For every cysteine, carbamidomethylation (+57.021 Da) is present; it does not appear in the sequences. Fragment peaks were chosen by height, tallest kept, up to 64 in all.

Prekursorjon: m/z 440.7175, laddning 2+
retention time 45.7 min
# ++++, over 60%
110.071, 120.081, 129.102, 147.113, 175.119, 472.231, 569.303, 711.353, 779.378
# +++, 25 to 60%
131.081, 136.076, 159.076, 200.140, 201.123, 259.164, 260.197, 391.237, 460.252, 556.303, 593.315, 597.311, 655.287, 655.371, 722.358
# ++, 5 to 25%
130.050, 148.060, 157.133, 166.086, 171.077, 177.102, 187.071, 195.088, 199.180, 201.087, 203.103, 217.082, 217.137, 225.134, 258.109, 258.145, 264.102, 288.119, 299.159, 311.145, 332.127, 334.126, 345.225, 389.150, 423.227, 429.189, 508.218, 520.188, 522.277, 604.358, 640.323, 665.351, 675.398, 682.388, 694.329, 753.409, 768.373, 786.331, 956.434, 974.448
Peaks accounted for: 147.113 is y1 | 260.197 is y2 | 391.237 is y3 | 522.277 is y4 | 593.315 is y5 | 722.358 is y6 | 779.378 is y7 | 159.076 is b2 | 288.119 is b3 | 129.102 is y1-H2O | 131.081 is a2 | 258.109 is internal GEA | 332.127 is internal EAM | 334.126 is internal AMM | 389.150 is internal GEAM
Peptide call: TGEAMMIK - 99%
PTMs: none; Calculated monoisotopic mass: 879.4194 Da; Share of listed intensity explained: 32%; Bond coverage: 7 of 7; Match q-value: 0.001; Neutral mass: 879.420 Da; Order taken from the database: none

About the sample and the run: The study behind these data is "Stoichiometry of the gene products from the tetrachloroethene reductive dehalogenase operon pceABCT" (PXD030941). For digestion, trypsin was used. Instrument: Orbitrap Exploris 480.